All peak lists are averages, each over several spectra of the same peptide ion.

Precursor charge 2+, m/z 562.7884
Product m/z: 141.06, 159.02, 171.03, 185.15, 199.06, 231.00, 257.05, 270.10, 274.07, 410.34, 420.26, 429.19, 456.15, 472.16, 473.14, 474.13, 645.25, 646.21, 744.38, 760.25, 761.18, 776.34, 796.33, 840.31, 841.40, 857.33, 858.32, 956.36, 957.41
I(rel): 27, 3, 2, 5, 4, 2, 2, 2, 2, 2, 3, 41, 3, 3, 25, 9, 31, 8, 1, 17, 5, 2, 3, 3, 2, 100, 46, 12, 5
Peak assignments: 274.07 [y2] | 473.14 [y4] | 645.25 [y6] | 760.25 [y7] | 857.33 [y8] | 429.19 [y8++] | 956.36 [y9] | 257.05 [y2-NH3] | 456.15 [y4-NH3] | 840.31 [y8-NH3] | 420.26 [y8-H2O++] | 141.06 [a2] | 474.13 [y4 13C] | 646.21 [y6 13C] | 761.18 [y7 13C] | 841.40 [y8-NH3 13C] | 858.32 [y8 13C] | 957.41 [y9 13C]
Likeliest peptide: APVPDGDAQVR (confidence 0.99)
Modifications: none
Calculated mass: 1123.5622 Da
Explained intensity: 92%
Bonds covered: 6 of 10

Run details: The sample was prepared from Zea mays. The technique used to fragment the peptides was HCD. Fragments were measured at unit resolution, so match them within 0.5 m/z.